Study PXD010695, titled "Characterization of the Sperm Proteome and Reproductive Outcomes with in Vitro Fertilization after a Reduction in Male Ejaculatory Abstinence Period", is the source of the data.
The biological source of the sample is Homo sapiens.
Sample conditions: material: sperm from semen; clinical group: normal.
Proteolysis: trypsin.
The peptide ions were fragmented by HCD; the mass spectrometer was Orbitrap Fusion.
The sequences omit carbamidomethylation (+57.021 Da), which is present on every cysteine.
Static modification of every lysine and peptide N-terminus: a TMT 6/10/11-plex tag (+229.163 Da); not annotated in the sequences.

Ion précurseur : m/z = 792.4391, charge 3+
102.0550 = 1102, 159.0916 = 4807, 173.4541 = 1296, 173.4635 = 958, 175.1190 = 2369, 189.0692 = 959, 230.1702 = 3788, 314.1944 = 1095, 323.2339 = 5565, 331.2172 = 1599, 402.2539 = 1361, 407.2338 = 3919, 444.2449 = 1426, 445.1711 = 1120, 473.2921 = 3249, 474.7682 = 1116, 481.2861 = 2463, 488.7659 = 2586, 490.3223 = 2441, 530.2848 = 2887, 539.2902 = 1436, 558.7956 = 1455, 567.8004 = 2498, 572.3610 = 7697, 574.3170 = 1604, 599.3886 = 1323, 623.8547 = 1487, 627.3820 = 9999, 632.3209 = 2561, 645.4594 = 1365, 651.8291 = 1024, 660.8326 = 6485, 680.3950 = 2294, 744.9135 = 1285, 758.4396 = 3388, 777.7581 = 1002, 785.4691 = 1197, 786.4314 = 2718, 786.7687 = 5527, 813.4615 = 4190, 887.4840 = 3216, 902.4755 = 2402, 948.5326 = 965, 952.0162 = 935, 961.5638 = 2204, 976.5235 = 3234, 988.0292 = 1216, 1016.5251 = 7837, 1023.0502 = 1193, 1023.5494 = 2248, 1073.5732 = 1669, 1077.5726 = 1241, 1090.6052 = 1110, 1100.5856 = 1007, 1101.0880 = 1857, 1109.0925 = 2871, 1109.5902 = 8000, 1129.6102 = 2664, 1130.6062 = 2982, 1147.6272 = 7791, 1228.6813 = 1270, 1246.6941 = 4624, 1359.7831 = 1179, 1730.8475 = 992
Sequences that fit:
#1 TAAVWEEIVGESNDKLR: confident
PTMs: only the fixed ones
Molecular formula: C99[13C]8H173N25[15N]2O33
Explained intensity: 59%
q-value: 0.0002
Explained peaks: b(7)+ = 1016.5251; y(8)+ = 1147.6272; b(4)+ = 572.3610; y(3)++ = 323.2339; parent-NH3+++ = 786.7687; imm W = 159.0916; y(9)+ = 1246.6941; whole tag = 230.1702; b(5)+ = 758.4396; b(3)+ = 473.2921; b(6)+ = 887.4840; y(8)-NH3+ = 1130.6062; parent-H2O+++ = 786.4314; b(8)+ = 1129.6102; y(6)++ = 481.2861; y(13)++ = 902.4755; y(1)+ = 175.1190; y(10)++ = 680.3950; y(16)++ isotope = 1023.5494; y(6)+ = 961.5638; b(16)++ = 1101.0880; y(7)-NH3+ = 1073.5732; y(8)++ = 574.3170; b(1)+ = 331.2172; y(9)++ = 623.8547; y(3)+ = 645.4594; b(2)+ = 402.2539; y(11)++ = 744.9135; b(9)+ = 1228.6813; y(16)++ = 1023.0502; y(10)+ = 1359.7831; internal WEE = 445.1711; y(7)+ = 1090.6052; imm E = 102.0550; b(14)+ = 1730.8475; y(14)++ = 952.0162